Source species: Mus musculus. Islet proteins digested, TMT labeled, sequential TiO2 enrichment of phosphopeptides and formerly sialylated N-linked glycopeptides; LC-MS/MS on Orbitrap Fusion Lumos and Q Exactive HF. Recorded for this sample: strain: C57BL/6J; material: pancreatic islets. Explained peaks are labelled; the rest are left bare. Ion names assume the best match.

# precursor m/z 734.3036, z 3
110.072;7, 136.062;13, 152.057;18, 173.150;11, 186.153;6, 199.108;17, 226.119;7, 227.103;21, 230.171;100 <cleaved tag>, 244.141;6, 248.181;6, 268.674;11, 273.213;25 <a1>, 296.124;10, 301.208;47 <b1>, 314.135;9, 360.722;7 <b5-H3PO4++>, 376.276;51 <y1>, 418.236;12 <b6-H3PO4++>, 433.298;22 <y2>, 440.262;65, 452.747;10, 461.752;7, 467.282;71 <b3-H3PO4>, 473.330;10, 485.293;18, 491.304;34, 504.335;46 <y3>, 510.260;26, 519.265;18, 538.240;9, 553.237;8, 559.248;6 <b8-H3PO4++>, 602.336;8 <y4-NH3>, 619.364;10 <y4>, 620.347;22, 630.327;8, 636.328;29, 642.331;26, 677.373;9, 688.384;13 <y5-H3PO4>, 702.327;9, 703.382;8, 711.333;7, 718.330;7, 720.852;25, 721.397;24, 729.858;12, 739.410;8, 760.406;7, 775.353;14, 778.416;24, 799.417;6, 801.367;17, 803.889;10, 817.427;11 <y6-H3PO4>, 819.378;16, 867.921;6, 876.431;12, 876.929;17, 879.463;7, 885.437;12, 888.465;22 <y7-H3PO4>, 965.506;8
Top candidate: [TMT6plex]-APS[Phospho]PRDS[Phospho]DAES[Phospho]DAGK[TMT6plex]
Confidence: 99%
Modified residues: a TMT 6/10/11-plex tag on the N-terminus, phosphorylation on S3, phosphorylation on S7, phosphorylation on S11 and a TMT 6/10/11-plex tag on K15 | Error: -0.2 ppm | Explained intensity: 39% | Bond coverage: 5 of 14 | Observed mass: 2199.889 Da